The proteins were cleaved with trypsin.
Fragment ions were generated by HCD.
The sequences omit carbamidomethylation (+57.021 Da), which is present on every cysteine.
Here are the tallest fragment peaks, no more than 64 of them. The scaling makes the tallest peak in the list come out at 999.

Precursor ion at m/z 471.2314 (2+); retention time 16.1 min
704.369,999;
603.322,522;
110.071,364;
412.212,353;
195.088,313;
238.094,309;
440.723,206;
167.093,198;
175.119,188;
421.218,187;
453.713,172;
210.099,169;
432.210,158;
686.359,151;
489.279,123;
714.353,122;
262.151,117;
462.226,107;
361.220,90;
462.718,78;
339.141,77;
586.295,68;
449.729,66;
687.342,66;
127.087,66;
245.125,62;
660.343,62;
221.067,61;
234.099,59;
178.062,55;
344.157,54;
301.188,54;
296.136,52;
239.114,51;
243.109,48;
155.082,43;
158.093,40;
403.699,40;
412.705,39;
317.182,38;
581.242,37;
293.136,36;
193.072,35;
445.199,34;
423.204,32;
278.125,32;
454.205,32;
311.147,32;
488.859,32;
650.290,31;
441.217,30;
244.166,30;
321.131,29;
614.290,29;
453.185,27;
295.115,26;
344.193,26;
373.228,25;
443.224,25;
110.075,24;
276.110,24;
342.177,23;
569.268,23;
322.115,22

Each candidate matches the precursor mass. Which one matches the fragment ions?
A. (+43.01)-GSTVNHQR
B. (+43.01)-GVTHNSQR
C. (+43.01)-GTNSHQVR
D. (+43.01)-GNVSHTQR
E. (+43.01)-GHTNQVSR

E. Matched b and y ions stand at 2 for A, 2 for B, 2 for C, 2 for D and 11 for E.

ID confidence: 99%
Peaks accounted for:
175.119	y1
262.151	y2
361.220	y3
489.279	y4
603.322	y5
704.369	y6
421.218	y7(2+)
238.094	b2
339.141	b3
453.185	b4
581.242	b5
158.093	y1-NH3
245.125	y2-NH3
344.193	y3-NH3
586.295	y5-NH3
686.359	y6-H2O
687.342	y6-NH3
412.212	y7-H2O(2+)
412.705	y7-NH3(2+)
321.131	b3-H2O
210.099	a2
311.147	a3
462.226	p-H2O(2+)
462.718	p-NH3(2+)
239.114	internal HT
243.109	internal NQ
342.177	internal NQV
344.157	internal TNQ
443.224	internal TNQV
110.071	Imm-H